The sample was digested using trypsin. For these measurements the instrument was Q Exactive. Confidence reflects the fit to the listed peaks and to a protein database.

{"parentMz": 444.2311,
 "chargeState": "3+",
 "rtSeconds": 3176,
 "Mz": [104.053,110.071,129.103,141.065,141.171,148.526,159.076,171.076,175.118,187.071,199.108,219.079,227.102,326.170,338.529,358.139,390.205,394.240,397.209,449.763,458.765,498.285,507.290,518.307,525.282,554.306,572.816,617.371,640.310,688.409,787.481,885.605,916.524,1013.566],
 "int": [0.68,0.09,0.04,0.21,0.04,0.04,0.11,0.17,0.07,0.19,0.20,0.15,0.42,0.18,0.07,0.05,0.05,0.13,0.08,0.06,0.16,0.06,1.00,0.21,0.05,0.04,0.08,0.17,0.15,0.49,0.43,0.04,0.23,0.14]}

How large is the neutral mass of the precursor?
Evaluating 3 × (m/z − 1.00728) gives 1329.671 Da.

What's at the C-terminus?
R = arginine.

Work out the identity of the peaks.
175.118 is y1 +R | 390.205 is y3 +NT | 518.307 is y4 +K | 617.371 is y5 +V | 688.409 is y6 +A | 787.481 is y7 +V | 394.240 is y7²⁺ | 916.524 is y8 +E | 458.765 is y8²⁺ | 1013.566 is y9 +P | 507.290 is y9²⁺ | 338.529 is y9³⁺ | 572.816 is y10²⁺ +M | 187.071 is b2 +AD | 449.763 is y8-H2O²⁺ | 498.285 is y9-H2O²⁺ | 159.076 is a2 | 199.108 is int PE-CO | 227.102 is int PE | 326.170 is int PEV | 397.209 is int PEVA | 104.053 is imm. M

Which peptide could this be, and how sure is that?
  ADMPEVAVKNTR | high, 99%